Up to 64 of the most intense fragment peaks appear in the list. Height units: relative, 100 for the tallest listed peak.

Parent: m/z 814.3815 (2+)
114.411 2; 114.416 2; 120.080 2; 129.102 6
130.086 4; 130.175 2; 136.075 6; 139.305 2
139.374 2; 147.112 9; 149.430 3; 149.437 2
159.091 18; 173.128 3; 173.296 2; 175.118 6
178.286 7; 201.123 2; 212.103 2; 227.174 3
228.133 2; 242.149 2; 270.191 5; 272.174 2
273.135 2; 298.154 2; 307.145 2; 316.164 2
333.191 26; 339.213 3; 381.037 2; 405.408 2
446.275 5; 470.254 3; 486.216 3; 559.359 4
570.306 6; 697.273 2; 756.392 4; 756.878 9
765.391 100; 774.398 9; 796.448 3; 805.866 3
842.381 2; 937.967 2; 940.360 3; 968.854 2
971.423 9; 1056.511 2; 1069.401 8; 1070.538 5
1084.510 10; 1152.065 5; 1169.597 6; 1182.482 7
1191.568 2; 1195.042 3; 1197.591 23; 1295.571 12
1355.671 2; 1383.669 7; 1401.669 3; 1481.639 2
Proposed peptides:
#1 RLS(ph)MENEELLWK: 0.99
Mods: phosphorylation on S3; Precursor mass error: +0.5 ppm; Backbone bonds with an ion: 8 of 11; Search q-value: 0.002; Neutral mass: 1626.748 Da; Order taken from the database: R1-L2, M4-E5, N6-E7
Marked peaks: 147.112 y1 | 333.191 y2 | 446.275 y3 | 559.359 y4 | 1191.568 y9 | 270.191 b2 | 697.273 b5 | 940.360 b7 | 1069.401 b8 | 1182.482 b9 | 1295.571 b10 | 1481.639 b11 | 129.102 y1-H2O | 130.086 y1-NH3 | 316.164 y2-NH3 | 339.213 b3-H3PO4 | 470.254 b4-H3PO4 | 842.381 b7-H3PO4 | 971.423 b8-H3PO4 | 486.216 b8-H3PO4^2 | 1084.510 b9-H3PO4 | 1197.591 b10-H3PO4 | 1383.669 b11-H3PO4 | 765.391 parent-H3PO4^2 | 805.866 parent-NH3^2 | 227.174 int. LL | 159.091 imm W

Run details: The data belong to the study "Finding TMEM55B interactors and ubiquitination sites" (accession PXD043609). The sample under study is from Homo sapiens. Conditions of this sample: strain: U2OS; material: cells; genotype: overexpression of TMEM55B-GFP; extract: GFP immunoprecipitation, gel bands. Protein cleavage by trypsin. Run on Orbitrap Fusion Lumos, fragmented with HCD.